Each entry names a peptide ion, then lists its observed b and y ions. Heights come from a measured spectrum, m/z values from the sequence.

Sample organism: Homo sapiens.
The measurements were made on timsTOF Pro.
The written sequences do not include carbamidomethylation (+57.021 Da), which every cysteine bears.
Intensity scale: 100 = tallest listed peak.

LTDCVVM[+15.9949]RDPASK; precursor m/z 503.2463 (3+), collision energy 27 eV
402.23 100 y4
509.77 78 y9++
589.79 81 y10++
647.30 77 y11++
673.36 31 y6
697.82 95 y12++
820.40 52 y7
1018.53 58 y9

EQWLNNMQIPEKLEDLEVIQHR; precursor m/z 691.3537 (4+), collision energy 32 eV
258.11 55 b2
312.18 47 y2
444.19 31 b3
553.32 60 y4
557.27 41 b4
652.39 39 y5
781.43 95 y6
803.43 87 y13++
859.98 100 y14++
989.52 36 y16++
1009.54 40 y8
1046.55 40 y17++
1138.59 28 y9

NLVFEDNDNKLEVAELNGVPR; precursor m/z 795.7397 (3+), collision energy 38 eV
228.13 52 b2
272.17 53 y2
327.20 52 b3
428.24 67 y8++
542.29 67 y10++
542.30 55 y5
603.31 47 b5
655.39 41 y6
777.42 38 y14++
784.43 42 y7
834.44 57 y15++
855.47 38 y8
891.95 45 y16++
954.54 29 y9
956.47 58 y17++
1030.01 100 y18++
1061.45 43 b9
1079.54 40 y19++
1083.58 7 y10
1189.55 8 b10
1196.66 36 y11

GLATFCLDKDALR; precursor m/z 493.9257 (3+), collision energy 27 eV
359.24 35 y3
474.27 25 y4
495.76 40 y8++
569.29 47 y9++
602.36 12 y5
619.81 100 y10++
655.33 95 y11++
717.39 57 y6
830.47 14 y7
990.50 42 y8
1137.57 27 y9

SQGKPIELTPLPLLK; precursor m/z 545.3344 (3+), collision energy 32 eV
401.21 40 b4
470.33 100 y4
498.27 37 b5
583.42 20 y5
611.35 29 b6
680.47 39 y6
740.39 46 b7
781.52 56 y7
853.48 87 b8
894.60 41 y8
1023.64 24 y9

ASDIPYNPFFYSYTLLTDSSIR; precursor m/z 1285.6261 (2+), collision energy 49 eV
484.24 19 b5
577.29 35 y5
647.30 26 b6
678.34 47 y6
761.35 100 b7
791.43 35 y7
904.51 50 y8
1005.56 13 y9
1255.65 30 y11
1418.72 43 y12

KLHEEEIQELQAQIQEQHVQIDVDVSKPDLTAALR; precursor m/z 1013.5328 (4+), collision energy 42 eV
359.24 20 y3
379.25 27 b3
428.75 59 y8++
430.28 25 y4
440.23 31 b7++
492.80 39 y9++
504.26 46 b8++
508.29 43 b4
531.32 29 y5
536.31 38 y10++
568.78 38 b9++
585.85 33 y11++
625.32 29 b10++
637.33 24 b5
643.36 43 y12++
644.41 37 y6
689.35 32 b11++
692.89 44 y13++
724.87 48 b12++
750.41 25 y14++
759.44 24 y7
766.37 16 b6
788.90 64 b13++
806.95 15 y15++
845.44 24 b14++
856.49 100 y8
870.98 40 y16++
879.46 21 b7
909.47 42 b15++
920.51 15 y17++
973.99 33 b16++
984.58 40 y9
989.04 32 y18++
1007.52 32 b8
1038.02 42 b17++
1053.07 23 y19++
1071.62 37 y10
1106.55 22 b18++
1117.59 47 y20++
1136.56 18 b9
1156.09 23 b19++
1170.68 17 y11
1181.62 28 y21++
1220.12 46 b20++
1238.16 20 y22++
1249.64 21 b10
1276.66 24 b21++
1285.71 4 y12
1302.19 25 y23++
1334.17 13 b22++
1337.71 27 y24++
1377.70 11 b11
1384.78 15 y13
1441.22 21 b24++
1448.74 17 b12
1458.28 15 y26++
1490.75 33 b25++
1499.81 16 y14
1534.27 33 b26++
1576.80 15 b13

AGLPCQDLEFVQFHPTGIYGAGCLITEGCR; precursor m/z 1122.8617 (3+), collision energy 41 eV
499.23 67 b5
521.21 62 y4
597.27 77 y11++
622.26 76 y5
627.29 58 b6
678.81 67 y12++
742.32 72 b7
821.89 63 b14++
848.43 54 y7
855.40 25 b8
862.91 100 y16++
984.45 91 b9
1004.97 34 y18++
1005.99 65 b18++
1008.46 77 y8
1065.48 56 y9
1069.00 76 y19++
1087.52 100 b19++
1118.54 53 y20++
1131.51 46 b10
1151.55 91 b21++
1192.07 76 y21++
1193.54 44 y11
1230.58 18 b11
1256.59 52 y22++
1313.13 70 y23++
1356.60 16 y12
1370.65 52 y24++
1373.16 83 b25++
1434.68 90 y25++
1514.69 82 y26++
1516.72 81 b28++
1563.22 92 y27++

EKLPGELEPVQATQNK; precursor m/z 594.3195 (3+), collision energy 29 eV
443.24 100 y8++
490.26 67 y4
654.35 61 b6
689.36 76 y6
767.43 33 b7
885.48 40 y8
896.47 57 b8
1014.52 33 y9